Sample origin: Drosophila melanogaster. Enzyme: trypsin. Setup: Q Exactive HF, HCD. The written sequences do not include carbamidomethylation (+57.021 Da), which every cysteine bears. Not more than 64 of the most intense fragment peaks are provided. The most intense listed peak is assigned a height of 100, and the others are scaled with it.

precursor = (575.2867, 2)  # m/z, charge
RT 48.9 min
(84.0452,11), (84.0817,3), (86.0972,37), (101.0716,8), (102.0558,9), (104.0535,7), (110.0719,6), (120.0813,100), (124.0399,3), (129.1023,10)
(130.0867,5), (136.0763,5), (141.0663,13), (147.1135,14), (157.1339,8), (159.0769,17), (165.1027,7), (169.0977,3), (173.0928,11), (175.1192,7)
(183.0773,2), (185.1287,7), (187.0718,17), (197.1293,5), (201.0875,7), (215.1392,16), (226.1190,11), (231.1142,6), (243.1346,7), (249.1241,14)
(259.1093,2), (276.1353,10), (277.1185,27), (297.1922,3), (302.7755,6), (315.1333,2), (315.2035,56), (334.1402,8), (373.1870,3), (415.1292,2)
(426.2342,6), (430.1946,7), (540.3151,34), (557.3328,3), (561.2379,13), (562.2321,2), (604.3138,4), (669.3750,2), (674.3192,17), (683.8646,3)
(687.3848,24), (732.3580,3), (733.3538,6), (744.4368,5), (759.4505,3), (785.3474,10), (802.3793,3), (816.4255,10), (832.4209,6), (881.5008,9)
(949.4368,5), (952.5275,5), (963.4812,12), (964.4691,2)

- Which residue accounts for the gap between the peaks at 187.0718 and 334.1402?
  Observed 147.0684, residue mass 147.0684, matched to phenylalanine (F).

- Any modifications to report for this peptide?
  No reportable modification.

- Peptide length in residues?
  Residue count: 10.

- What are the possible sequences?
  #1 GEFEFPQPAK	0.90

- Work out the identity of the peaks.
  y1 147.1135
y3 315.2035
y5 540.3151
y6 687.3848
y7 816.4255
b2 187.0718
b3 334.1402
y1-H2O 129.1023
y1-NH3 130.0867
y3-H2O 297.1922
y4-NH3 426.2342
a2 159.0769
int PA 169.0977
int PQ 226.1190
int EF-CO 249.1241
int EF-H2O 259.1093
int EF 277.1185
int FPQ 373.1870
imm(E-H2O) 84.0452
imm(K-NH3) 84.0817
imm(Q) 101.0716
imm(E) 102.0558
imm(F) 120.0813

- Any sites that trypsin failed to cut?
  None.

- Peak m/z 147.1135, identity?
  For m/z 147.1135, the assignment is y1: the last residue (K), charge 1+.